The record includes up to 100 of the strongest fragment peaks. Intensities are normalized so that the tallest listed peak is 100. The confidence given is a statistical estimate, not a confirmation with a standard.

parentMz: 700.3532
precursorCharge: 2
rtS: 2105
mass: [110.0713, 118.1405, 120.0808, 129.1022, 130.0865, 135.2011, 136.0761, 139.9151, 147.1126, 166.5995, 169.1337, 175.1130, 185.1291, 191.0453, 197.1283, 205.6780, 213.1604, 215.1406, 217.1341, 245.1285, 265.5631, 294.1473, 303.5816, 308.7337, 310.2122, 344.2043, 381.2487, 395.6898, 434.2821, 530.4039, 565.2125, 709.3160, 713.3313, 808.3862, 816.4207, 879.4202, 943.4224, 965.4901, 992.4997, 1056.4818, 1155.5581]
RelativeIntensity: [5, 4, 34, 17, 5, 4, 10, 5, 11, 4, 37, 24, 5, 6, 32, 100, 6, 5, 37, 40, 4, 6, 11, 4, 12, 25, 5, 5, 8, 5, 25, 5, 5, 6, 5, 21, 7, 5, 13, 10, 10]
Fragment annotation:
m/z 120.0808: F immonium
m/z 129.1022: y1-H2O
m/z 130.0865: y1-NH3
m/z 136.0761: Y immonium
m/z 147.1126: y1
m/z 217.1341: a2
m/z 245.1285: b2
m/z 294.1473: y2
m/z 310.2122: int PVI
m/z 381.2487: int PVIA
m/z 709.3160: y6-CH4SO
m/z 808.3862: y7-CH4SO
m/z 879.4202: y8-CH4SO
m/z 943.4224: y8
m/z 992.4997: y9-CH4SO
m/z 1155.5581: y10
Ranking: {"FPVIAVNDSYM[Oxidation]K": "90%"}
Error: +4.6 ppm; Share of listed intensity explained: 41%; Bond coverage: 4 of 11; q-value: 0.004; Protein: Adenosylhomocysteinase (ahcY, P50251); Precursor neutral mass: 1398.692 Da

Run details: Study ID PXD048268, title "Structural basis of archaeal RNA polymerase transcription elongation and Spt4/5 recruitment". Taxon: Pyrococcus furiosus. The digestion used trypsin. What were the spectra measured on? Q Exactive HF.